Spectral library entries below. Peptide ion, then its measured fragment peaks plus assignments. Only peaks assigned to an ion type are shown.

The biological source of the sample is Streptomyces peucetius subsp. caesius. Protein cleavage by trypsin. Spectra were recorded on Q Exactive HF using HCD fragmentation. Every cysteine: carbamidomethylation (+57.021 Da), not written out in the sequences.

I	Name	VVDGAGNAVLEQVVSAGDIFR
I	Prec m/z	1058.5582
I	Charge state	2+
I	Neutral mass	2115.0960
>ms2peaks
171.150 | 13 <a(2)>
173.055 | 4 <int(DG)>
175.119 | 14 <y(1)>
199.144 | 6 <b(2)>
243.109 | 8 <int(AGN)>
244.093 | 12 <int(DGA)>
272.123 | 4 <int(VDG)>
300.130 | 4 <int(GAGN)>
322.188 | 10 <y(2)>
343.161 | 17 <int(VDGA)>
414.235 | 5 <a(5)>
435.271 | 35 <y(3)>
442.234 | 5 <b(5)>
596.267 | 9 <b(7)-NH3>
607.320 | 25 <y(5)>
613.294 | 4 <b(7)>
666.322 | 6 <b(8)-H2O>
667.306 | 21 <b(8)-NH3>
678.359 | 17 <y(6)>
684.330 | 24 <b(8)>
765.389 | 60 <y(7)>
783.398 | 8 <b(9)>
864.458 | 42 <y(8)>
963.526 | 31 <y(9)>
1074.561 | 8 <y(10)-NH3>
1091.583 | 36 <y(10)>
1202.610 | 6 <y(11)-H2O>
1220.629 | 51 <y(11)>
1333.711 | 100 <y(12)>
1432.780 | 43 <y(13)>
1503.816 | 24 <y(14)>
1674.883 | 17 <y(16)>
1917.968 | 4 <y(19)>
ID confidence: 99%

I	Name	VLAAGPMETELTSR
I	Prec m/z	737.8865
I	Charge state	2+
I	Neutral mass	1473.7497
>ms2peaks
115.087 | 8 <int(AA-CO)>
127.086 | 7 <int(GP-CO)>
143.082 | 5 <int(AA)>
155.082 | 14 <int(GP)>
157.134 | 6 <int(LA-CO)>
175.119 | 10 <y(1)>
185.128 | 11 <int(LA)>
185.165 | 83 <a(2)>
200.103 | 5 <int(AAG)>
213.160 | 100 <b(2)>
226.119 | 4 <int(AGP)>
256.166 | 5 <int(LAA)>
262.151 | 6 <y(2)>
284.197 | 51 <b(3)>
313.186 | 4 <int(LAAG)>
358.142 | 7 <int(PME)>
363.199 | 12 <y(3)>
384.263 | 6 <a(5)>
412.257 | 4 <b(5)>
476.281 | 14 <y(4)>
532.259 | 25 <y(9)²⁺>
560.769 | 7 <y(10)²⁺>
605.326 | 13 <y(5)>
706.372 | 28 <y(6)>
835.416 | 31 <y(7)>
1063.507 | 64 <y(9)>
1120.533 | 85 <y(10)>
1191.565 | 40 <y(11)>
1262.602 | 42 <y(12)>
ID confidence: 99%

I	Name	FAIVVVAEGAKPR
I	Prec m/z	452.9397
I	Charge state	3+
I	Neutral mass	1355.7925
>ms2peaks
120.081 | 100 <imm(F)>
143.118 | 4 <int(VA-CO)>
157.133 | 7 <int(AI-CO)>
171.113 | 5 <int(VA)>
171.149 | 30 <int(VV-CO)>
173.092 | 2 <int(AE-CO)>
175.119 | 7 <y(1)>
185.129 | 8 <int(AI)>
185.165 | 23 <int(IV-CO)>
191.118 | 32 <a(2)>
199.144 | 25 <int(VV)>
201.087 | 2 <int(AE)>
213.160 | 22 <int(IV)>
219.113 | 26 <b(2)>
264.668 | 2 <y(5)²⁺>
270.181 | 4 <int(VVA)>
272.173 | 9 <y(2)>
284.198 | 7 <int(AIV)>
298.213 | 3 <int(VVV)>
300.157 | 2 <int(VAE)>
312.229 | 5 <int(IVV)>
320.183 | 3 <y(6)-H2O²⁺>
329.188 | 4 <y(6)²⁺>
332.198 | 3 <b(3)>
364.706 | 10 <y(7)²⁺>
369.250 | 1 <int(VVVA)>
383.267 | 2 <int(AIVV)>
400.266 | 3 <y(3)>
414.241 | 12 <y(8)²⁺>
463.776 | 9 <y(9)²⁺>
471.305 | 2 <y(4)>
513.310 | 5 <y(10)²⁺>
528.326 | 24 <y(5)>
657.369 | 16 <y(6)>
711.379 | 2 <y(7)-NH3>
728.406 | 37 <y(7)>
827.474 | 26 <y(8)>
926.546 | 14 <y(9)>
1025.616 | 2 <y(10)>
1026.612 | 2 <y(10) M+1>
ID confidence: 99%